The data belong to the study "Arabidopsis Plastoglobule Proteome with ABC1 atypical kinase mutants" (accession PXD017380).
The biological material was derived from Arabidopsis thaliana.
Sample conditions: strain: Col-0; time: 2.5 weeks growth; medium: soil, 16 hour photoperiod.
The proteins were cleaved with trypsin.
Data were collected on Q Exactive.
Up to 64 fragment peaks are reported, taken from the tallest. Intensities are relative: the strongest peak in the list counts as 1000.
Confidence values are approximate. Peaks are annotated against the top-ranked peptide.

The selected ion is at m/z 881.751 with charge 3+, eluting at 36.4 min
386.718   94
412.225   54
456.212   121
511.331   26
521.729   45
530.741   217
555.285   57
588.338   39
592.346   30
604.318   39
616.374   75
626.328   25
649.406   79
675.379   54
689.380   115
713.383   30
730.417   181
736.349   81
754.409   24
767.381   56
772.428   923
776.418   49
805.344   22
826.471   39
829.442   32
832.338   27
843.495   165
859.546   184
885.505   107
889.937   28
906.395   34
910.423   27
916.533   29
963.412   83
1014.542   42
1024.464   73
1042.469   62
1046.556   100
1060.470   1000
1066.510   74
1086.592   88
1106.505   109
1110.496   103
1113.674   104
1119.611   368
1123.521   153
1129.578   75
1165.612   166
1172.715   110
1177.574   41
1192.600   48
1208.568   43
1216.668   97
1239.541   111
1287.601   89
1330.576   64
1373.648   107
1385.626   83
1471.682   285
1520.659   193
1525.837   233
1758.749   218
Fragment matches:
588.338  y6
675.379  y7
772.428  y8
386.718  y8++
885.505  y9
1014.542  y10
1129.578  y11
1373.648  y13
1024.464  b9
1123.521  b10
1385.626  b12
1758.749  b15
1106.505  b20++
754.409  y8-H2O
456.212  int. PSGVD
First choice: NNAGYPH(cam)NVVFDEDEIPSGVDVAK 25%; (cam)-NNAGYPHNVVFDEDEIPSGVDVAK 15%
Too few site-determining ions to place the modification firmly.